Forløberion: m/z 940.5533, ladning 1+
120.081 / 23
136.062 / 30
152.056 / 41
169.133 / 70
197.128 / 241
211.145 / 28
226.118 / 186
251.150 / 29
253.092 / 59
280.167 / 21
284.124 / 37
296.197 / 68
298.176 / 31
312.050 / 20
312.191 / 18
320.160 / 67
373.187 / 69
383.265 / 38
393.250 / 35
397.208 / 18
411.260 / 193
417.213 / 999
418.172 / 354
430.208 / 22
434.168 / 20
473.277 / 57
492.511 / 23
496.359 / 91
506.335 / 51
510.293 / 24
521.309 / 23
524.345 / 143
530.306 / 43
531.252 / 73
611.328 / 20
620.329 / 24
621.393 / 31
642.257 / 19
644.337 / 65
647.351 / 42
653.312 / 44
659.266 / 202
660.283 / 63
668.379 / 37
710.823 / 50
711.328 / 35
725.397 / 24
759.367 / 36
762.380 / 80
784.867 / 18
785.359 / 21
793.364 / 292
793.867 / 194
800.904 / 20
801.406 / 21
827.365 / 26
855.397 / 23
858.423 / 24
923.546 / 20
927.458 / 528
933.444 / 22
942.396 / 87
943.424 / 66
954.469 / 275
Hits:
#1 LPTVLPPGF (99%)
Chemical formula: C47H73N9O11 | Precursor mass error: +3.3 ppm | Share of listed intensity explained: 30% | Backbone bonds with an ion: 5 of 8 | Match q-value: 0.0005 | Source protein: Porphobilinogen deaminase (HMBS, P08397) | Protein's organism: Homo sapiens
Marked peaks:
ion	m/z
Imm-F	120.081
b2	211.145
int(PTV-H2O)	280.167
int(PTV)	298.176
b3	312.191
y3	320.160
a4	383.265
b4-H2O	393.250
b4	411.260
y4	417.213
b5-H2O	506.335
b5	524.345
b6	621.393

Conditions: Sample species: Homo sapiens. The study identifies influenza B virus peptides presented by HLA-B*07:02, -B*08:01 and -B*35:01, using C1R B-lymphoblastoid cells transfected with each allele, infected with influenza B or left uninfected, and profiling HLA class I immunopeptidomes. This deposit holds the uninfected C1R.B*07:02 and C1R.B*35:01 samples, each split into 9 peptide fraction pools. Sample details: strain: C1R.B*35:01; material: B-lymphoblastoid cells; genotype: transfected with HLA-B*35:01; treatment: uninfected; extract: HLA class I peptides immunopurified with W6/32 antibody; fraction: pool 2. Undigested sample; no protease applied. Instrument = Q Exactive.